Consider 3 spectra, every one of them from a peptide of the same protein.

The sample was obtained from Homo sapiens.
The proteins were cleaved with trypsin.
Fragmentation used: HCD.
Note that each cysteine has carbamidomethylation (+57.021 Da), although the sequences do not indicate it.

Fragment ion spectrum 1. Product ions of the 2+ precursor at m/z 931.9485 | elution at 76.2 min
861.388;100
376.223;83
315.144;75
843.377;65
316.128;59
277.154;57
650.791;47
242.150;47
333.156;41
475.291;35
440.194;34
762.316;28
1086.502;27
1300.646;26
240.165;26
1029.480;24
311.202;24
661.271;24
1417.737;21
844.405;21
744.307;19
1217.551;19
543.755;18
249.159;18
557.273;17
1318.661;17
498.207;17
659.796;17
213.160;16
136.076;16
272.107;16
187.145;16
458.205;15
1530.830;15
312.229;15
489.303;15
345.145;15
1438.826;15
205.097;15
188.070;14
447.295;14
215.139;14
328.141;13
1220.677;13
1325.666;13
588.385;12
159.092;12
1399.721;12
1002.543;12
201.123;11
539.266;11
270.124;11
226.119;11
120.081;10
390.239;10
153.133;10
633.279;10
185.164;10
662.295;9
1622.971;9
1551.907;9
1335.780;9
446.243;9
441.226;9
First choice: SWSHYTVPAGMTVIQW
Posterior probability: 0.99
Assignments: {"y1": 205.097, "y2": 333.156, "y3": 446.243, "b4": 498.207, "b5": 661.271, "b6": 762.316, "b7": 861.388, "b9": 1029.480, "b10": 1086.502, "b10++": 543.755, "b11": 1217.551, "b12++": 659.796, "y2-H2O": 315.144, "y2-NH3": 316.128, "b6-H2O": 744.307, "b7-H2O": 843.377, "b12-H2O++": 650.791, "a5": 633.279, "int(PAG)": 226.119, "int(PAGMT)": 458.205, "int(PAGMTV)": 557.273, "Imm-Y": 136.076, "Imm-W": 159.092}

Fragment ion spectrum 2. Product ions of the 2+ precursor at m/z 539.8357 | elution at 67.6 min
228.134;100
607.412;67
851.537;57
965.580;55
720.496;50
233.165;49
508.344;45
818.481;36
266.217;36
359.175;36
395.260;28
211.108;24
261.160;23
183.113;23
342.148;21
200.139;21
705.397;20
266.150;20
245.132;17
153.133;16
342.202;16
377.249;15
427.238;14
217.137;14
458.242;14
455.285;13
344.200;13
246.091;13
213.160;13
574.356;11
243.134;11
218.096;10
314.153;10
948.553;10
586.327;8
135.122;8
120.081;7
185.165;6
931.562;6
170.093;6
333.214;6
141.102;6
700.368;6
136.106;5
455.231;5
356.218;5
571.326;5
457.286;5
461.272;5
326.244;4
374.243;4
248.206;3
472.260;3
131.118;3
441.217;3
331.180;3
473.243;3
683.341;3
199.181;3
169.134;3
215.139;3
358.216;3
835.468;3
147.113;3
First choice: INMLVIELK[Label:13C(6)]
Posterior probability: 0.99
Assignments: {"y1": 153.133, "y2": 266.217, "y3": 395.260, "y4": 508.344, "y5": 607.412, "y6": 720.496, "y7": 851.537, "y8": 965.580, "b2": 228.134, "b3": 359.175, "b4": 472.260, "b5": 571.326, "y1-H2O": 135.122, "y1-NH3": 136.106, "y2-H2O": 248.206, "y3-H2O": 377.249, "y8-NH3": 948.553, "b2-NH3": 211.108, "b3-NH3": 342.148, "b4-NH3": 455.231, "a2": 200.139, "a3": 331.180, "int(LV-CO)": 185.165, "int(LV)": 213.160, "int(IE-CO)": 215.139, "int(ML-CO)": 217.137, "int(NM-CO)": 218.096, "int(IE)": 243.134, "int(ML)": 245.132, "int(NM)": 246.091, "int(LVI)": 326.244, "int(VIE)": 342.202, "int(MLV)": 344.200, "int(IEL)": 356.218, "int(LVIE)": 455.285, "int(MLVI)": 457.286, "int(NMLV)": 458.242}

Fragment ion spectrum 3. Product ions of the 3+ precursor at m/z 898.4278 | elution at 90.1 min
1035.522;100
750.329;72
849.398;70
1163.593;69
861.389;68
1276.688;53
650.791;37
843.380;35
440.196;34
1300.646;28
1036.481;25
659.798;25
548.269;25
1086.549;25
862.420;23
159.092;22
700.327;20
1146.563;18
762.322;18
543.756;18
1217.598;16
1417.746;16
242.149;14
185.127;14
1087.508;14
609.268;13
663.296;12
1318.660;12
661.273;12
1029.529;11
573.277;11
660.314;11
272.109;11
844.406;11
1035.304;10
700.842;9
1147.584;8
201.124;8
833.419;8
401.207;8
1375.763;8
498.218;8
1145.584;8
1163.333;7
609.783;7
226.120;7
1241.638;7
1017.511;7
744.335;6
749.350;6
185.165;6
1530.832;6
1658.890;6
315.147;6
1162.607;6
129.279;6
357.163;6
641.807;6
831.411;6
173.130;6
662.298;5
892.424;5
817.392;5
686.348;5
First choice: SWSHYTVPAGMTVIQWVSDFSER[Label:13C(6)15N(4)]
Posterior probability: 0.99
Assignments: {"y1": 185.127, "y3": 401.207, "y4": 548.269, "y5": 663.296, "y6": 750.329, "y7": 849.398, "b5": 661.273, "b6": 762.322, "b7": 861.389, "b10++": 543.756, "b11++": 609.268, "b12++": 659.798, "b7-H2O": 843.380, "b12-H2O++": 650.791, "b13-H2O++": 700.327, "parent-H2O+++": 892.424, "int(TV-CO)": 173.130, "int(TV)": 201.124, "int(PAG)": 226.120, "int(IQ)": 242.149, "int(QW)": 315.147, "int(PAGM)": 357.163, "Imm-W": 159.092}

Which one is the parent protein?
Cytoplasmic dynein 1 heavy chain 1 (DYNC1H1, Q14204).